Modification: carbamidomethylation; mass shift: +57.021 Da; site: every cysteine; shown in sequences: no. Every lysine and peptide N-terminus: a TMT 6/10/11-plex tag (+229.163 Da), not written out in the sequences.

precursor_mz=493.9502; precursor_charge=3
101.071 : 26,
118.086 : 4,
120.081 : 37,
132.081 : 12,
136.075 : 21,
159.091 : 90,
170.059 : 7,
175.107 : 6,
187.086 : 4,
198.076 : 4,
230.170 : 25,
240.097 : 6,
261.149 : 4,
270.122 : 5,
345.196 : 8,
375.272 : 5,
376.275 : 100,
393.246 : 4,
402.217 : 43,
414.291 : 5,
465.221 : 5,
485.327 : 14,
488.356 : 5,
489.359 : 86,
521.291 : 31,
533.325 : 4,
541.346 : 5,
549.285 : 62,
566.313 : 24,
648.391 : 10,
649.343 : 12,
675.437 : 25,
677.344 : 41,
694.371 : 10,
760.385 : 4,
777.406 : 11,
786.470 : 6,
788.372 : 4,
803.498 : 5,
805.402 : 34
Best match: DGFQQWLK (0.99)
PTMs: only the fixed ones | Elemental formula: C64[13C]8H108N14[15N]2O17 | Calculated mass: 1478.8287 Da | Precursor mass error: +0.0 ppm | Intensity explained: 78% | Backbone bonds with an ion: 7 of 7 | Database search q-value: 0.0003 | Source protein: Transgelin (TAGLN2, A0A8V1ALH2) | Position in protein: 144-151 | Precursor neutral mass: 1478.829 Da | Residues whose order the peaks leave open: none
Ions assigned:
376.275 y_1
489.359 y_2
675.437 y_3
803.498 y_4
345.196 b_1
402.217 b_2
549.285 b_3
677.344 b_4
805.402 b_5
786.470 y_4-NH3
788.372 b_5-NH3
521.291 a_3
777.406 a_5
101.071 imm. Q
120.081 imm. F
159.091 imm. W
230.170 tag ion

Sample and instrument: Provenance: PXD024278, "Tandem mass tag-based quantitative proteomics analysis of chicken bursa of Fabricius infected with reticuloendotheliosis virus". Sample source (organism): Gallus gallus. Enzymatic digestion was performed using trypsin. Instrument: Q Exactive Plus, HCD.